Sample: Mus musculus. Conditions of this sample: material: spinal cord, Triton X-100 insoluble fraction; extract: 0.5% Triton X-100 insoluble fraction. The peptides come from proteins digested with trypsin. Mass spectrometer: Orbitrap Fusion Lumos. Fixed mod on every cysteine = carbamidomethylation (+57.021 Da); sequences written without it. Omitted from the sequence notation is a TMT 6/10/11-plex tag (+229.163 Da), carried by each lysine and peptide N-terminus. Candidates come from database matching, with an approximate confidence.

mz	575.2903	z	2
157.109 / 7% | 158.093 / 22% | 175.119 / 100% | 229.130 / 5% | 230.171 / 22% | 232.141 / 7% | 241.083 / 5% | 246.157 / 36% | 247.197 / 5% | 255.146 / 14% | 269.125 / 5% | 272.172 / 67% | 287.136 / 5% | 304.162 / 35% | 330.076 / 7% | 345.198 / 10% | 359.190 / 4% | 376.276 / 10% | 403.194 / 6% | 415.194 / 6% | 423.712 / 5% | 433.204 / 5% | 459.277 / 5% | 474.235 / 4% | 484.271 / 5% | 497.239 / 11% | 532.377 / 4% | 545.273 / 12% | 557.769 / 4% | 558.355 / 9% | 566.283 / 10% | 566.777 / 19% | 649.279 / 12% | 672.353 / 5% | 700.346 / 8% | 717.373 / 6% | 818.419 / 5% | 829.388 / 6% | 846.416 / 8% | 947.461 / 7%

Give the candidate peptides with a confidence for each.
DRSEEER
Est. probability: 0.99

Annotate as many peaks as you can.
y1-H2O at 157.109, y1-NH3 at 158.093, y1 at 175.119, intact tag at 230.171, y2-NH3 at 287.136, y2 at 304.162, b1 at 345.198, b4++ at 359.190, y6++ at 403.194, y3-H2O at 415.194, b5++ at 423.712, y3 at 433.204, b2-NH3 at 484.271, p-H2O++ at 566.283, p-NH3++ at 566.777, y5 at 649.279, b4-NH3 at 700.346, b4 at 717.373, a5 at 818.419, b5-NH3 at 829.388, b5 at 846.416

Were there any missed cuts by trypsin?
n = 1; after R2.

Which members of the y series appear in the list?
y1, y2, y3, y5 and y6.